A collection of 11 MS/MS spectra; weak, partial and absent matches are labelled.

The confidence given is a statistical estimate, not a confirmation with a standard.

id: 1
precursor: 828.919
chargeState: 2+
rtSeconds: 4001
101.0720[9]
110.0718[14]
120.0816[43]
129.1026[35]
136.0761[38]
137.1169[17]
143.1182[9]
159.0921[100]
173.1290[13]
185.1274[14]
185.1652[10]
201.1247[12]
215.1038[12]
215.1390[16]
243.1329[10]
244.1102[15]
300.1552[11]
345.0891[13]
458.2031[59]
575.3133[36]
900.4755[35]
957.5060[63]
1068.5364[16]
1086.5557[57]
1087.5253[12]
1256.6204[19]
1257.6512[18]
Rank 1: DVWGIEGPIDAAFTR(+10)
Chance of being right: 99%
Annotated peaks:
120.0816	F immonium
159.0921	W immonium
185.1274	y1
215.1038	b2
215.1390	internal-IE-CO
243.1329	internal-IE
244.1102	internal-WG
300.1552	internal-GIE
458.2031	b4
575.3133	y5
900.4755	y8
957.5060	y9
1068.5364	y10-H2O
1086.5557	y10

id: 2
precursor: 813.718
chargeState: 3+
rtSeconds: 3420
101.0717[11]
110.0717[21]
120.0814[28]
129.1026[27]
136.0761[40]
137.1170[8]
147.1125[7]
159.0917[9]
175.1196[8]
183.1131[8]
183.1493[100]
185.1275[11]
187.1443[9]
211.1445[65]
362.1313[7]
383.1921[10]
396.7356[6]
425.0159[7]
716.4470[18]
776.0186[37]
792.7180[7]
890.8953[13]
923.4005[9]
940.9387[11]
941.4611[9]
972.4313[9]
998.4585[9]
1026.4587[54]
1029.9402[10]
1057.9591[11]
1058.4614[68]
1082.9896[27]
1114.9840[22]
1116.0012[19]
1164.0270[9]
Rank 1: LPIGDVATQYFADR(+10)DM(ox)FC(cam)AGR(+10)
Chance of being right: 90%
Annotated peaks:
101.0717	Q immonium
120.0814	F immonium
136.0761	Y immonium
183.1493	a2
185.1275	y1
211.1445	b2
383.1921	internal-PIGD
776.0186	y20^3
972.4313	y16^2
1026.4587	y18-CH4SO^2
1029.9402	y17^2
1058.4614	y18^2
1114.9840	y19^2

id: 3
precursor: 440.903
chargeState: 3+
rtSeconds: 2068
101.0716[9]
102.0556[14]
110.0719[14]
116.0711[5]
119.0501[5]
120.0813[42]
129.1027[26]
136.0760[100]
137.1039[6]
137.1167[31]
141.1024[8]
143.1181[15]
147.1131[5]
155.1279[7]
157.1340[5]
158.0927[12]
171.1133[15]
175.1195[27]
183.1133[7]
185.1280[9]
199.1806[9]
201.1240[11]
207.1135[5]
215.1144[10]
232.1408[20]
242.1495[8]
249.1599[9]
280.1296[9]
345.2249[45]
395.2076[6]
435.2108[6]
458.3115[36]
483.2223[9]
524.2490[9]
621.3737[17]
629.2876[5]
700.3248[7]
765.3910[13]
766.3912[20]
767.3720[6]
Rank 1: QK(cam)ADEAYLIGR
Chance of being right: 35%
Competing matches: (cam)-QKADEAYLIGR (prob. 20%); QKAD(cam)EAYLIGR (prob. 15%)
Annotated peaks for the first candidate:
101.0716	a1
102.0556	E immonium
136.0760	Y immonium
143.1181	internal-IG-CO
158.0927	y1-NH3
171.1133	internal-IG
175.1195	y1
215.1144	y2-NH3
232.1408	y2
345.2249	y3
458.3115	y4
483.2223	b4-NH3
621.3737	y5
629.2876	b5
700.3248	b6

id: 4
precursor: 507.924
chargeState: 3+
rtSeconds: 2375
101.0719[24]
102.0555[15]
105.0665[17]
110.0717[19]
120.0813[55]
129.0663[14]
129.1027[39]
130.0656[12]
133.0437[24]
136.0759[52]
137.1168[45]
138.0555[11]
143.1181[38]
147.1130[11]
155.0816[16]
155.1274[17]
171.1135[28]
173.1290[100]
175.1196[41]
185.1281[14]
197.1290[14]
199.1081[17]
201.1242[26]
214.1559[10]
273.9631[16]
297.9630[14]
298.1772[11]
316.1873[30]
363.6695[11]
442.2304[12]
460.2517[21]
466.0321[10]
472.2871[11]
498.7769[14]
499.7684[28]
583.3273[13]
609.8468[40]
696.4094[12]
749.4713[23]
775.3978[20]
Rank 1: HTLDGAAC(cam)LLNSNK(+8)
Chance of being right: 45%
Annotated peaks:
110.0717	H immonium
133.0437	C(cam) immonium
137.1168	y1-H2O
155.1274	y1
499.7684	y9^2
583.3273	y5
696.4094	y6

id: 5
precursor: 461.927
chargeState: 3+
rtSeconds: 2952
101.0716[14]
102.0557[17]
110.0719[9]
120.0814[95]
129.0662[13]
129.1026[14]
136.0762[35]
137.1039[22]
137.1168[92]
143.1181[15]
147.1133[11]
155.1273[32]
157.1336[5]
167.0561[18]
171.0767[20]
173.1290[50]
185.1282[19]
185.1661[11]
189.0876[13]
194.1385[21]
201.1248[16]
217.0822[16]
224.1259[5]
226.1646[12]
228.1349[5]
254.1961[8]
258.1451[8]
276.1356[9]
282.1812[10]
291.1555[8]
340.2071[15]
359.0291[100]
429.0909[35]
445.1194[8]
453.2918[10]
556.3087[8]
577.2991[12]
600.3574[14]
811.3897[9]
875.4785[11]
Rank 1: TDGK(+8)VFQFLNAK(+8)
Chance of being right: 95%
Annotated peaks:
101.0716	Q immonium
120.0814	F immonium
137.1168	y1-H2O
155.1273	y1
189.0876	a2
217.0822	b2
226.1646	y2
340.2071	y3
453.2918	y4
600.3574	y5

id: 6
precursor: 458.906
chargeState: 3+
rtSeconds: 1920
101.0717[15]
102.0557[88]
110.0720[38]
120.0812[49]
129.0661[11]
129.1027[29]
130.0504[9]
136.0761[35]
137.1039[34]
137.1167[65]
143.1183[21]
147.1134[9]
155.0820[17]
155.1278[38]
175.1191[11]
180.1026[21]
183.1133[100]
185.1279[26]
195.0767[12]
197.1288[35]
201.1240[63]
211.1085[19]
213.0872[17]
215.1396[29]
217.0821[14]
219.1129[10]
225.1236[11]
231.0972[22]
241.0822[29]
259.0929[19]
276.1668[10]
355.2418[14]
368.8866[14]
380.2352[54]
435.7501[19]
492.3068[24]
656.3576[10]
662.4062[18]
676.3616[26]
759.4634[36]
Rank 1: EVEEEPGIHSLK(+8)
Chance of being right: 90%
Annotated peaks:
102.0557	a1
110.0720	H immonium
137.1167	y1-H2O
155.1278	y1
201.1240	a2
211.1085	b2-H2O
355.2418	y3
380.2352	y7^2
435.7501	y8-H2O^2
492.3068	y4
662.4062	y6
759.4634	y7

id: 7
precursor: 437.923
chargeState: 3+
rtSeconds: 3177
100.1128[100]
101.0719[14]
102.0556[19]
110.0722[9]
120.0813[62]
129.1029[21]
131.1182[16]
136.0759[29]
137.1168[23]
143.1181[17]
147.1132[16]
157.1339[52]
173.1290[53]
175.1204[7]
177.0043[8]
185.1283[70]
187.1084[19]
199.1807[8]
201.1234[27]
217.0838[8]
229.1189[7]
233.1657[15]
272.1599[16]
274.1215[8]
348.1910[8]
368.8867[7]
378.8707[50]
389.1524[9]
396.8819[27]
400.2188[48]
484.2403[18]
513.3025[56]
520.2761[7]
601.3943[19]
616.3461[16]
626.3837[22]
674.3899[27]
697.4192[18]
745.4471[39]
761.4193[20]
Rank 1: ALTSEIALLQSR(+10)
Chance of being right: 99%
Annotated peaks:
101.0719	Q immonium
102.0556	E immonium
157.1339	a2
185.1283	b2
272.1599	y2
400.2188	y3
484.2403	b5-H2O
513.3025	y4
626.3837	y5
697.4192	y6

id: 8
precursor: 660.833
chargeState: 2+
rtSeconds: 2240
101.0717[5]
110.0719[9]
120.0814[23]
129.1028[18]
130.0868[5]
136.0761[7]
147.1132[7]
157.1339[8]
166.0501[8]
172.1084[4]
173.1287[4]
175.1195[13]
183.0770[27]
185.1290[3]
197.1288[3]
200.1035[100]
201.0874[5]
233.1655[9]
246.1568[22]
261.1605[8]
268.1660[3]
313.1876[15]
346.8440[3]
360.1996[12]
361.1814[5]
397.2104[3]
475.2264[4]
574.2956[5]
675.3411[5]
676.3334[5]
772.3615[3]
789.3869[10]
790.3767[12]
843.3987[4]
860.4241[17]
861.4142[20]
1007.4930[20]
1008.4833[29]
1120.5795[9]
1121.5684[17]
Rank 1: AQIFAN(deam)TVDNAR
Chance of being right: 65%
Annotated peaks:
101.0717	Q immonium
120.0814	F immonium
172.1084	a2
175.1195	y1
183.0770	b2-NH3
200.1035	b2
233.1655	internal-IF-CO
246.1568	y2
261.1605	internal-IF
313.1876	b3
360.1996	y3
475.2264	y4
574.2956	y5
675.3411	y6
772.3615	y7-H2O
790.3767	y7
843.3987	y8-H2O
861.4142	y8
1008.4833	y9
1121.5684	y10

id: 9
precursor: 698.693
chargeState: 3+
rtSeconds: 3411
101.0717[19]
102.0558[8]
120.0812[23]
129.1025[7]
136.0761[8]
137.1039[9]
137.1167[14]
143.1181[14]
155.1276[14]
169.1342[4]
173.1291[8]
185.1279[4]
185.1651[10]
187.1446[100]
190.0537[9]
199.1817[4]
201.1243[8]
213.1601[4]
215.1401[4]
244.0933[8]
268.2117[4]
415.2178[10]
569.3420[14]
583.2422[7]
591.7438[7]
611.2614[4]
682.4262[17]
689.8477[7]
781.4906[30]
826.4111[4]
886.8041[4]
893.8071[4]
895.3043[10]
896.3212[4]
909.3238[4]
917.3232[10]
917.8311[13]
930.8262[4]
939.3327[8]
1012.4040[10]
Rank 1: DNPHFQSGETSIVISDVLK(+8)
Chance of being right: 90%
Annotated peaks:
101.0717	Q immonium
102.0558	E immonium
120.0812	F immonium
137.1167	y1-H2O
155.1276	y1
268.2117	y2
415.2178	internal-VISD
569.3420	y5
591.7438	b11-H2O^2
611.2614	b5
682.4262	y6
781.4906	y7
1012.4040	b9

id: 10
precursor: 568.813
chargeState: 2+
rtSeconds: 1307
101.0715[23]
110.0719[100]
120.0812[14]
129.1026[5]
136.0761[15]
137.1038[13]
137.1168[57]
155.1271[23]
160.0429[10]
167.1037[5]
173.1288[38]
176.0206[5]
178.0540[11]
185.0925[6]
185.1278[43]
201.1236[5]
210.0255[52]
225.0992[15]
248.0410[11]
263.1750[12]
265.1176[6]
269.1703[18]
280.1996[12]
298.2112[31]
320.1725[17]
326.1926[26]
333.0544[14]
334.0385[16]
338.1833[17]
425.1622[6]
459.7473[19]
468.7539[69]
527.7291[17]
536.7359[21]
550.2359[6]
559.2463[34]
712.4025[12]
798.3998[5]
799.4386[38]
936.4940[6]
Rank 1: SLHSATTIGNK(+8)
Chance of being right: 99%
Annotated peaks:
110.0719	H immonium
137.1168	y1-H2O
155.1271	y1
173.1288	a2
201.1236	b2
225.0992	internal-HS
269.1703	y2
320.1725	b3-H2O
326.1926	y3
338.1833	b3
459.7473	y9-H2O^2
468.7539	y9^2
712.4025	y7
799.4386	y8
936.4940	y9

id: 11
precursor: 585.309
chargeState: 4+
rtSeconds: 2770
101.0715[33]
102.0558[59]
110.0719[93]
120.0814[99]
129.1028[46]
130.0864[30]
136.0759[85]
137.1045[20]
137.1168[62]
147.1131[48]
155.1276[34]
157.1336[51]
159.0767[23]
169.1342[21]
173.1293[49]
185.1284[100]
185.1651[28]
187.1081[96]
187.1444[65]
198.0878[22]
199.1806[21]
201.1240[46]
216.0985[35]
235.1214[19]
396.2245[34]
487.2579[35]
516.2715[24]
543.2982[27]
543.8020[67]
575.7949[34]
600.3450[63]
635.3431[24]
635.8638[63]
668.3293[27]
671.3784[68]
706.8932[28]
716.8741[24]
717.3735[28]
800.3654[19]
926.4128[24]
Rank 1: K(+8)SESEVEEAAAIIAQR(+10)PDNPR(+10)
Chance of being right: 90%
Annotated peaks:
101.0715	Q immonium
102.0558	E immonium
185.1284	y1
396.2245	y3
487.2579	y8^2
543.8020	y9^2
600.3450	y10^2
635.8638	y11^2
668.3293	b6
671.3784	y12^2
706.8932	y13^2
926.4128	b8

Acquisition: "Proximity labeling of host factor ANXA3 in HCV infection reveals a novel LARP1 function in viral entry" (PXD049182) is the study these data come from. Conditions of this sample: organism: Homo sapiens; hepatitis C virus; strain: Huh7.5; material: cell lysate streptavidin pull-down; extract: biotinylated proteins, streptavidin enrichment, in-gel trypsin digest. Peptides were generated by digestion with trypsin. These are HCD spectra acquired on Q Exactive.